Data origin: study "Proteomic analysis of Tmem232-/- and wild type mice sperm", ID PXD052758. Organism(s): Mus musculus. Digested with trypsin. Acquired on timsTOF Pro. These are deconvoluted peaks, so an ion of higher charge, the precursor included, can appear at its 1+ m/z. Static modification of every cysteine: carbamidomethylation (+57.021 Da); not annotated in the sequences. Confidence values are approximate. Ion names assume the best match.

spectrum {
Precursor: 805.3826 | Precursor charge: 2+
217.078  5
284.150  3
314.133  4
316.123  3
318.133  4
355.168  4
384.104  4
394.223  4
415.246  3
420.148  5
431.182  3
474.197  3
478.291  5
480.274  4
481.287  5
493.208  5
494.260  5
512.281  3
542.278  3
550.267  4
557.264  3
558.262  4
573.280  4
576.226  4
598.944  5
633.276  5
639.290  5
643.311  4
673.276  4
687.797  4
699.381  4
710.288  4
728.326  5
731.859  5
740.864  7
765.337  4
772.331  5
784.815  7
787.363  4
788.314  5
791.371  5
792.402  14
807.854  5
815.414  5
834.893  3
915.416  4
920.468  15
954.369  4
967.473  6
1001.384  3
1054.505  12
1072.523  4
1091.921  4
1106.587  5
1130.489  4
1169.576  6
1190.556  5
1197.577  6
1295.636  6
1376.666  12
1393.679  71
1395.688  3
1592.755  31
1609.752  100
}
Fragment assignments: 480.274 y4; 967.473 y8; 1054.505 y9 +S; 1393.679 y12 +PEL; 740.864 y13^2+ +S; 217.078 b2 +ES; 314.133 b3 +P; 1130.489 b10; 1376.666 y12-NH3; 731.859 y13-H2O^2+; 1609.752 p
Peptide call: ESPELSKDEDYLGK
Est. probability: 90%
Lower-ranked matches: none in contention
Modifications: none
Precursor mass error: -0.8 ppm
Explained intensity: 45%
Bond coverage: 6 of 13
From protein: SEC23-interacting protein (Sec23ip, Q6NZC7)
Organism: Mus musculus
Order not shown by the fragments: E4-L5, K7-D10, Y11-K14